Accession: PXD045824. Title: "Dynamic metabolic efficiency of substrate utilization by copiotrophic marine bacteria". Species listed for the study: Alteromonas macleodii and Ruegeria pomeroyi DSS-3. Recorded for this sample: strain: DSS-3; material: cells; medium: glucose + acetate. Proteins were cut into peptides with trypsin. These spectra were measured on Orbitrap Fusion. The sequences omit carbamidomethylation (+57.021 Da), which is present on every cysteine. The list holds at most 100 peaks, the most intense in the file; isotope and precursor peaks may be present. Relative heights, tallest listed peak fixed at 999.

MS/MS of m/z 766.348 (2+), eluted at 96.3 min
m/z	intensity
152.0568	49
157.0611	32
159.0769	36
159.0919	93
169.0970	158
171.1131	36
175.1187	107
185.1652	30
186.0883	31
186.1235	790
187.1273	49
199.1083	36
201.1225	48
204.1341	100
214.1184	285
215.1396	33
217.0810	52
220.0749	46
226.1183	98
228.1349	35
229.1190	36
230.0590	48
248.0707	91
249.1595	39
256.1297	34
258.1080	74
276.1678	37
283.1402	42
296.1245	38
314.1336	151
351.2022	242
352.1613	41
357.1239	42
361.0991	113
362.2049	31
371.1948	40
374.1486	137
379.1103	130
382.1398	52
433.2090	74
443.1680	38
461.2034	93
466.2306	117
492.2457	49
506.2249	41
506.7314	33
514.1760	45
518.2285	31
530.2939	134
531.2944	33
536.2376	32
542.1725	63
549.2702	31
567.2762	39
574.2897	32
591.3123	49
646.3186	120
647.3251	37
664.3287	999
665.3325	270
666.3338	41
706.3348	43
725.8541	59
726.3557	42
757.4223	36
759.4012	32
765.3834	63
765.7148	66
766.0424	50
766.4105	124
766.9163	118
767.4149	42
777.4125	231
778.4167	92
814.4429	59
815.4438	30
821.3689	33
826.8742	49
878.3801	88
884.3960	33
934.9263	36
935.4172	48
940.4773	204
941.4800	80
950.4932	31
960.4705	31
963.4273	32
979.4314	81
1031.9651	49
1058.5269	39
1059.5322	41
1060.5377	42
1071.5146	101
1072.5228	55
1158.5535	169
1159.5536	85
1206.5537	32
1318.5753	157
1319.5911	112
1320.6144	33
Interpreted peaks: 171.1131 int PT-CO, 186.1235 a2, 187.1273 a2 isotope, 199.1083 int PT, 204.1341 y2, 214.1184 b2, 217.0810 int TD, 220.0749 int CS-CO, 230.0590 int CS-H2O, 248.0707 int CS, 296.1245 int PTD-H2O, 314.1336 int PTD, 351.2022 y3, 357.1239 b3-NH3, 361.0991 int CSM-H2O, 374.1486 b3, 379.1103 int CSM, 382.1398 int SMY, 443.1680 b4-H2O, 461.2034 int PTDF, 466.2306 y4, 542.1725 int CSMY, 549.2702 y5-H2O, 567.2762 y5, 646.3186 y6-H2O, 647.3251 y6-H2O isotope, 664.3287 y6, 665.3325 y6 isotope, 666.3338 y6 2nd isotope, 759.4012 y7-H2O, 777.4125 y7, 778.4167 y7 isotope, 940.4773 y8, 941.4800 y8 isotope, 1071.5146 y9, 1072.5228 y9 isotope, 1158.5535 y10, 1159.5536 y10 isotope, 1318.5753 y11
Candidate sequences:
1) NVCSMYLPTDFGK (confidence 0.99)
Calculated mass: 1530.6847 Da
Explained intensity: 63%
Bonds covered: 10 of 12
Source protein: Branched-chain amino acid ABC transporter, periplasmic substrate-binding protein (SPO1846, Q5LSC2)
Order not fixed by the main ion series: N1-V2, G12-K13
Probable second peptide in the scan: GNPQGQMHGFQLWGNLPASQK, charge 3, m/z 765.70; its peaks: 362.2049 y3, 530.2939 y5, 757.4223 y7, 814.4429 y8